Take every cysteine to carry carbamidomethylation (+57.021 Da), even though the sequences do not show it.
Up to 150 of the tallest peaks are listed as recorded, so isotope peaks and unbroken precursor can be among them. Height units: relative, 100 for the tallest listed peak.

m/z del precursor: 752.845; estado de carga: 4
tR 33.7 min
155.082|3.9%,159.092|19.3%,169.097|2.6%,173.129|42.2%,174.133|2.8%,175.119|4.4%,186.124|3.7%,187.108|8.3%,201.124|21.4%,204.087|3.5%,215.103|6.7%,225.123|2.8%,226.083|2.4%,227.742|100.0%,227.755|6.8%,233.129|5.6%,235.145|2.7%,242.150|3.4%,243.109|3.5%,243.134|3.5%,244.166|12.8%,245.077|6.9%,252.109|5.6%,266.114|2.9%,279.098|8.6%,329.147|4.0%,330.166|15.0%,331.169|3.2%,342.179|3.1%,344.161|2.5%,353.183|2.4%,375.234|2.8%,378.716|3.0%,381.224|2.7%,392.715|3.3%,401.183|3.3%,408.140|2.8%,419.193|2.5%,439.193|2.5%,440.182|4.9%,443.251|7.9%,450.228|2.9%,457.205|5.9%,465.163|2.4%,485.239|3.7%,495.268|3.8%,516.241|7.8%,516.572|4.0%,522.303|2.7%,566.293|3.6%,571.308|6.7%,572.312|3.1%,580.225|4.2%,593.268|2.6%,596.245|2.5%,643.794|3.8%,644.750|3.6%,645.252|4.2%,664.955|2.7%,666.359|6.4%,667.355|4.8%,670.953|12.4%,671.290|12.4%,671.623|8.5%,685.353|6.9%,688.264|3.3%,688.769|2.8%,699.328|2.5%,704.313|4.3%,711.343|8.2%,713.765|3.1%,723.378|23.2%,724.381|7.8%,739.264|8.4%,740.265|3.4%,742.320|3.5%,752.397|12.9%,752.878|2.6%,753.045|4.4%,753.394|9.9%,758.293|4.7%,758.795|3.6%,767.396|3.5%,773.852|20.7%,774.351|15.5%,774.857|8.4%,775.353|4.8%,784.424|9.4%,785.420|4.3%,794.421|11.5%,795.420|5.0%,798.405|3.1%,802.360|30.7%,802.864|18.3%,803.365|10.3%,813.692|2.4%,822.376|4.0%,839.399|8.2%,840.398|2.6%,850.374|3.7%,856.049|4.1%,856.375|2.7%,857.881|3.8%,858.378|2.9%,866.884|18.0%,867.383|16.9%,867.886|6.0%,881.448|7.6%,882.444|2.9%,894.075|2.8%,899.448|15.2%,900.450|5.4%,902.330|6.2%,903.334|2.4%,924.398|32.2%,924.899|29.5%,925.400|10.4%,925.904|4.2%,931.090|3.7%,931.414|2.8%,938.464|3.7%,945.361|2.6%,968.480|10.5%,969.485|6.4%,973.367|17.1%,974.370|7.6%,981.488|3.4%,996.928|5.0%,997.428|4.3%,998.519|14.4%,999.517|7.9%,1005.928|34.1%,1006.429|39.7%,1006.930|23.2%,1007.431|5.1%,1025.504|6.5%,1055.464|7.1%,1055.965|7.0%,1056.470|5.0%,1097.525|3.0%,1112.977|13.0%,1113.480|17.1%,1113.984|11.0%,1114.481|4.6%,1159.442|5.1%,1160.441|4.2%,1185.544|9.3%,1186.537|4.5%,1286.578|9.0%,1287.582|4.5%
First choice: SIEIQNVDVYDEGPYTCSVQTDNHPK
Posterior probability: 0.99
Mods: only the fixed ones | Molecular formula: C128H194N34O48S | Calculated mass: 3007.3505 Da | Bond coverage: 21 of 25 | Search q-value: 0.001 | Termini: one end was not made by the enzyme | Stretches of unproven order: S1-I2, P14-Y15, T21-D22, P25-K26
Assigned peaks: 155.082: GP internal; 169.097: SV-H2O internal; 173.129: a2; 174.133: a2+i; 187.108: SV internal; 201.124: b2; 215.103: VD internal; 225.123: IE-H2O internal; 242.150: IQ internal; 243.109: QN internal; 243.134: IE internal; 244.166: y2; 245.077: DE internal; 252.109: NH internal; 279.098: YD internal; 329.147: NVD internal; 330.166: b3; 331.169: b3+i; 342.179: QNV internal; 381.224: y3; 408.140: YDE internal; 419.193: GPYT internal; 443.251: b4; 457.205: QNVD internal; 465.163: YDEG internal; 485.239: EIQN internal; 495.268: y4; 516.241: y13^3; 516.572: y13^3+i; 571.308: b5; 572.312: b5+i; 593.268: y10^2; 643.794: y11^2; 670.953: y17^3; 671.290: y17^3+i; 671.623: y17^3+2i; 685.353: b6; 711.343: y6; 742.320: y19^3; 767.396: b7-NH3; 773.852: y13^2; 774.351: y13^2+i; 774.857: y13^2+2i; 775.353: y13^2+3i; 784.424: b7; 785.420: b7+i; 802.360: y14^2; 802.864: y14^2+i; 803.365: y14^2+2i; 822.376: y7-NH3; 839.399: y7; 840.398: y7+i; 856.049: y22^3; 856.375: y22^3+i; 857.881: y15-H2O^2; 858.378: y15-H2O^2+i; 866.884: y15^2; 867.383: y15^2+i; 867.886: y15^2+2i; 899.448: b8; 900.450: b8+i; 924.398: y16^2; 924.899: y16^2+i; 925.400: y16^2+2i; 925.904: y16^2+3i; 938.464: y8; 981.488: b9-NH3; 996.928: y17-H2O^2; 997.428: y17-H2O^2+i; 998.519: b9; 999.517: b9+i; 1005.928: y17^2; 1006.429: y17^2+i; 1006.930: y17^2+2i; 1007.431: y17^2+3i; 1025.504: y9; 1055.464: y18^2; 1055.965: y18^2+i; 1056.470: y18^2+2i; 1112.977: y19^2; 1113.480: y19^2+i; 1113.984: y19^2+2i; 1114.481: y19^2+3i; 1185.544: y10; 1186.537: y10+i; 1286.578: y11; 1287.582: y11+i

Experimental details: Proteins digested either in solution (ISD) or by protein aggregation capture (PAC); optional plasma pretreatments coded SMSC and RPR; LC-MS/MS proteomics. Proteins were proteolysed with trypsin. Fragmented by HCD.